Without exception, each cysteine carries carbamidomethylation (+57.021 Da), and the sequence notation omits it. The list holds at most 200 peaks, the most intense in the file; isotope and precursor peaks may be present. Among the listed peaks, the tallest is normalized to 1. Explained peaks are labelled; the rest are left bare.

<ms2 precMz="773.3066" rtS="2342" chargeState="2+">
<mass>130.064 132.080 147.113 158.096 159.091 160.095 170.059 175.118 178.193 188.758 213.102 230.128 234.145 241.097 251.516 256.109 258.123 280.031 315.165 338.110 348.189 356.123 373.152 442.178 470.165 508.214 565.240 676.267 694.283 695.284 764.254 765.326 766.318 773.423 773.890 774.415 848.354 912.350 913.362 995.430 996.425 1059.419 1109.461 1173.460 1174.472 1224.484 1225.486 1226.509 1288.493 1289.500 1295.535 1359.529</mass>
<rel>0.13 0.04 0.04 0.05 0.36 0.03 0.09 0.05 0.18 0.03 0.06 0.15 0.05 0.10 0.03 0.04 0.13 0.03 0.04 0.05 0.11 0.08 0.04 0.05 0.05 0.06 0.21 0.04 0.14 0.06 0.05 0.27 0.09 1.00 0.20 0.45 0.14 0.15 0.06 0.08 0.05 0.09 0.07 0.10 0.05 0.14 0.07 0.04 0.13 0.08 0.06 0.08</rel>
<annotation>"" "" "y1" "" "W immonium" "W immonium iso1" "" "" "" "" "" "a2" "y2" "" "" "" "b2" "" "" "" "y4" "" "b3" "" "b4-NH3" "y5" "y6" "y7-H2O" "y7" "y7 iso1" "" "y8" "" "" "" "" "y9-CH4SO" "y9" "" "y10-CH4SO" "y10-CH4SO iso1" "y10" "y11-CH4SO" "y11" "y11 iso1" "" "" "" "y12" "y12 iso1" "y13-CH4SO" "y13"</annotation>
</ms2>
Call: WADNFM[+15.9949]AEGCGGSK
Confidence in the match: 0.99
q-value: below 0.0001 | Observed mass: 1544.599 Da | Residues whose order the peaks leave open: none

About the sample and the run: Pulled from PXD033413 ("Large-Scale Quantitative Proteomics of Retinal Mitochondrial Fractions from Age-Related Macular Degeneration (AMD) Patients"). Organism: Homo sapiens. Experimental condition: material: retinal pigment epithelium, organelle-enriched fraction; clinical group: no AMD (Minnesota Grading System stage 1). Digestion protease: trypsin. Acquisition instrument: Orbitrap Fusion Lumos.